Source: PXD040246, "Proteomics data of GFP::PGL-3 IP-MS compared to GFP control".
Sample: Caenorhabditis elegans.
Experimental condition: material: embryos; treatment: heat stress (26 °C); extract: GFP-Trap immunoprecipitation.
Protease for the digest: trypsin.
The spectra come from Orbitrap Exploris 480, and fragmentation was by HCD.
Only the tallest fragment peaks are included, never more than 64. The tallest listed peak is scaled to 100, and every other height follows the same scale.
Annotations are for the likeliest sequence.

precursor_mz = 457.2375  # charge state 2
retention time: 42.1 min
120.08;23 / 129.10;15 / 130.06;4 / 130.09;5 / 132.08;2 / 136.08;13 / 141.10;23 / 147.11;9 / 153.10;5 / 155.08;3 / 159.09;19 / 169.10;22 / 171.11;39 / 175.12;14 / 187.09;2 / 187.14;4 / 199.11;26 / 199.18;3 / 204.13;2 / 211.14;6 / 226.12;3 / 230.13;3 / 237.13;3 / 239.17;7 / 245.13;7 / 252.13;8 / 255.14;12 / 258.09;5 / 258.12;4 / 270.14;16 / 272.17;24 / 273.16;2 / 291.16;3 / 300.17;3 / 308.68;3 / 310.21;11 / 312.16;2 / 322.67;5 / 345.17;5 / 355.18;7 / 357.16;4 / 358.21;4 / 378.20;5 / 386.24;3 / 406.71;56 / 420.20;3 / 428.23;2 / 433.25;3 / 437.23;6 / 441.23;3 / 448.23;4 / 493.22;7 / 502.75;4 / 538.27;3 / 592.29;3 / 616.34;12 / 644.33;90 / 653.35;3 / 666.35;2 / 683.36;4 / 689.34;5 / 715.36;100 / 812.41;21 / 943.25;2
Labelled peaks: 175.12 -> y1 +R; 272.17 -> y2 +P; 644.33 -> y4 +WW; 322.67 -> y4++; 715.36 -> y5 +A; 812.41 -> y6 +P; 406.71 -> y6++; 199.11 -> b2 +TP; 270.14 -> b3 +A; 255.14 -> y2-NH3; 441.23 -> y3-NH3; 252.13 -> b3-H2O; 171.11 -> a2; 448.23 -> precursor-H2O++; 141.10 -> PA-CO internal; 169.10 -> PA internal; 230.13 -> AW-CO internal; 258.12 -> AW internal; 355.18 -> PAW internal; 159.09 -> imm W
Call: TPAWWPR
Conf.: fairly confident, 95%
Chemical formula: C45H60N12O9; Matched intensity: 69%; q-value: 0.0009; Organism: Caenorhabditis elegans; Precursor neutral mass: 912.460 Da; Residues the ladder does not order: none